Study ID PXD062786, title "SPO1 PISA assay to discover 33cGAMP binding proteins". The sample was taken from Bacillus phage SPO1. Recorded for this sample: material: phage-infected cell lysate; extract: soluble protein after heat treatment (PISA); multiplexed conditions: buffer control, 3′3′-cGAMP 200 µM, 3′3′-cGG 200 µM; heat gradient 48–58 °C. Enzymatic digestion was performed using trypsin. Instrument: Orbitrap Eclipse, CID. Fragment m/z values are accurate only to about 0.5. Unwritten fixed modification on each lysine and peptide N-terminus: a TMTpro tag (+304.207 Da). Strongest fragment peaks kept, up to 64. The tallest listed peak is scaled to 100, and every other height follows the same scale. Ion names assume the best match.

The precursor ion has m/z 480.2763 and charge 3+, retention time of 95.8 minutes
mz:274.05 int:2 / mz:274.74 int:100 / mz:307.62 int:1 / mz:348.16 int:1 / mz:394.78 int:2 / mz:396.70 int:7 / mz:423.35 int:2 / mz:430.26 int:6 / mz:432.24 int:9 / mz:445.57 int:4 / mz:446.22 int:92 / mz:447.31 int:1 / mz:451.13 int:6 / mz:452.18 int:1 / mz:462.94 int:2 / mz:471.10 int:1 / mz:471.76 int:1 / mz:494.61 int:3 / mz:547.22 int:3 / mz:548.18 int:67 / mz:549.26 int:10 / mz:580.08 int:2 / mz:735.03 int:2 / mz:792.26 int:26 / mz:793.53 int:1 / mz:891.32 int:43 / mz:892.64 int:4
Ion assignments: y2++ = 274.74, b5++ = 446.22, y2 = 548.18, b5 = 891.32, b4 = 792.26, y2 isotope = 549.26, b4++ = 396.70, y1 = 451.13, b6++ = 494.61, y1 isotope = 452.18
Putative peptide: DWEGVPK
ID confidence: 95%
Also possible: none
Mods: only the fixed ones | Calculated monoisotopic mass: 1437.8113 Da | Precursor mass error: -2.9 ppm | Matched intensity: 89% | Bond coverage: 3 of 6 | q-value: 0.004 | Observed mass: 1437.807 Da